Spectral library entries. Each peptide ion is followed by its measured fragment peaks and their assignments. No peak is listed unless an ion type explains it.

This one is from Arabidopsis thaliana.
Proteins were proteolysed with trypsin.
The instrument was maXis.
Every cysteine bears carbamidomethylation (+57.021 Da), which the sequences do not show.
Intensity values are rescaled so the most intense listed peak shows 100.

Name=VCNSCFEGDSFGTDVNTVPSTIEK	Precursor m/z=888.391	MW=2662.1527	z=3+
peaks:
260.106 [4] b2
276.156 [3] y2
374.149 [3] b3
461.181 [4] b4
485.759 [2] y9-18^2+
528.265 [3] int. PSTIE
577.319 [2] y5
621.211 [6] b5
674.372 [100] y6
751.253 [3] b6-17
754.383 [2] y14^2+
768.279 [7] b6
773.440 [18] y7
874.487 [15] y8
874.919 [2] y17-18^2+
880.296 [6] b7-17
882.386 [10] prec-18^3+
883.920 [2] y17^2+
897.321 [14] b7
954.342 [2] b8
970.510 [9] y9-18
988.530 [36] y9
1012.973 [2] y19-18^2+
1069.370 [9] b9
1070.579 [2] y10-17
1087.598 [8] y10
1138.387 [8] b10-18
1156.402 [7] b10
1193.525 [3] y22-18^2+
1202.624 [8] y11
1303.472 [7] b11
1303.672 [3] y12
1332.083 [39] prec^2+
1360.491 [3] b12
1360.694 [6] y13
1576.567 [7] b14
1675.636 [2] b15
Reliability: near certain, 99%